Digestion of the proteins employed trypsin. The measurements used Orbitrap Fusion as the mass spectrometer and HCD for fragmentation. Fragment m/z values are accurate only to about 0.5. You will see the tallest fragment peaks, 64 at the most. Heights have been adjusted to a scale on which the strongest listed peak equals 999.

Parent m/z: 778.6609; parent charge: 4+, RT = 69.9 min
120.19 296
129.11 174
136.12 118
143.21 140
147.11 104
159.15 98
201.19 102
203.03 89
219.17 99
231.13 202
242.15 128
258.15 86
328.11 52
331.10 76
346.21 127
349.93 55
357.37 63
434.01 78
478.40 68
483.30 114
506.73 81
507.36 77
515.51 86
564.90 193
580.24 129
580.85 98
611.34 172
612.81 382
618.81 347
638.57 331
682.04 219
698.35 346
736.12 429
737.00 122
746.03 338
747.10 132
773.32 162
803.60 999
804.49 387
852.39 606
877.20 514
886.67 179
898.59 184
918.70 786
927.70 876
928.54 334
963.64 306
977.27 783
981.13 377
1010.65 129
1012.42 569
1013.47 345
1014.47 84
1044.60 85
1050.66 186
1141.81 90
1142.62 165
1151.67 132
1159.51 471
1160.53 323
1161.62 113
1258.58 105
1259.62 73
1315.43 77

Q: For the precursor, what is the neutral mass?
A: 3110.614 Da. Working: subtract the proton mass 1.00728 from the m/z, then multiply by 4.

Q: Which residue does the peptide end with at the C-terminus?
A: Lysine, i.e. K.

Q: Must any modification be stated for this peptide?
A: Negative.

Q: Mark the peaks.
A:
* 147.11 = y1 +K
* 346.21 = y3 +AQ
* 483.30 = y4 +H
* 242.15 = y4^2
* 611.34 = y6 +GA
* 698.35 = y7 +S
* 349.93 = y7^2
* 898.59 = y9 +SL
* 478.40 = y10^2 +G
* 1012.42 = y11 +G
* 1159.51 = y12 +F
* 580.24 = y12^2
* 1258.58 = y13 +V
* 434.01 = b8^2
* 515.51 = b9^2 +Y
* 564.90 = b10^2 +V
* 638.57 = b11^2 +F
* 682.04 = b12^2 +S
* 746.03 = b13^2 +Q
* 803.60 = b14^2 +D
* 927.70 = b16^2 +FT
* 618.81 = b16^3
* 977.27 = b17^2 +V
* 1050.66 = b18^2 +F
* 1315.43 = b25^2
* 129.11 = y1-H2O
* 258.15 = y2-NH3
* 877.20 = b15^2 or b25^3
* 918.70 = y18^2 or b16-H2O^2
* 120.19 = imm(F)
* 136.12 = imm(Y)
* 1013.47 = y11+i
* 1160.53 = y12+i
* 1259.62 = y13+i

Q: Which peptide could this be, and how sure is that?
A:
- GRINGRLVYVFSQDFTVFGGSLSGAHAQK | firm, 99%

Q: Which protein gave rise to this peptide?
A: Propionyl-CoA carboxylase beta chain, mitochondrial (Pccb, Q99MN9), residues 114 to 142.

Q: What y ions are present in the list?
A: y1, y3, y4, y6, y7, y9, y10, y11, y12 and y13.

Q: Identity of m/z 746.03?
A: The signal at m/z 746.03 corresponds to b13^2, namely the first 13 residues (GRINGRLVYVFSQ), charge 2+.